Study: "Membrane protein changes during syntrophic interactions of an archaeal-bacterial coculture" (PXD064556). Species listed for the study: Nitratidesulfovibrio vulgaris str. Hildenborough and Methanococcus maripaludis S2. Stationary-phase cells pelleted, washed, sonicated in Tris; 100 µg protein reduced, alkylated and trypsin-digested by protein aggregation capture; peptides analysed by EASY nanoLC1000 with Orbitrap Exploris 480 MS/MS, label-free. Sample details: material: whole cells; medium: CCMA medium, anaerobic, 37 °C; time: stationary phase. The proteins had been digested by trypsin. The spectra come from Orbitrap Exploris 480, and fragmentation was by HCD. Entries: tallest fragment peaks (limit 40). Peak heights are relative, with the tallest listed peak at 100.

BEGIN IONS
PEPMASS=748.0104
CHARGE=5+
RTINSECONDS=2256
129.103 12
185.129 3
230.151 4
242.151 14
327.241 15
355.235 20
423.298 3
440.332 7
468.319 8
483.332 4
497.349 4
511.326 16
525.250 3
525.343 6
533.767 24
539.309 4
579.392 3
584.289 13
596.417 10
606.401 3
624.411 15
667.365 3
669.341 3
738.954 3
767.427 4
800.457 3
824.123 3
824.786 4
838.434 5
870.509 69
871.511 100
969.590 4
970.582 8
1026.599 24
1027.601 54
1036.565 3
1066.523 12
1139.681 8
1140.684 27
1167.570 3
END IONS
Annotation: 230.151 (b2+) | 525.250 (y11-NH3++) | 533.767 (y11++) | 539.309 (y5+) | 584.289 (y12++) | 667.365 (y7+) | 669.341 (y14++) | 767.427 (b21+++) | 800.457 (b22+++) | 824.123 (b23+++) | 838.434 (y9+) | 1036.565 (b19++) | 1066.523 (y11+) | 1167.570 (y12+)
Peptide call: TKDIGMLELAEKAGIKYPLIDVAVTPMGNGAGHAVR
Certainty: highly likely, 90%
Other contenders: none
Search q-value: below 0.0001 | Protein match: Tetrahydromethanopterin S-methyltransferase subunit H (mtrH, Q6LWY7) | Protein positions: 175-210 | Species: Methanococcus maripaludis | Observed mass: 3735.016 Da | Stretches of unproven order: T1-K2, D3-L19, I20-D21, P26-M27, G28-N29, G30-A31, G32-R36
Looks chimeric with: LAGLLGVPVVETVAR [z=2] - 185.129 (b2+) | 242.151 (b3+) | 355.235 (b4+) | 468.319 (b5+) | 525.343 (b6+) | 624.411 (b7+) | 870.509 (y8+) | 1026.599 (y10+) | 1139.681 (y11+)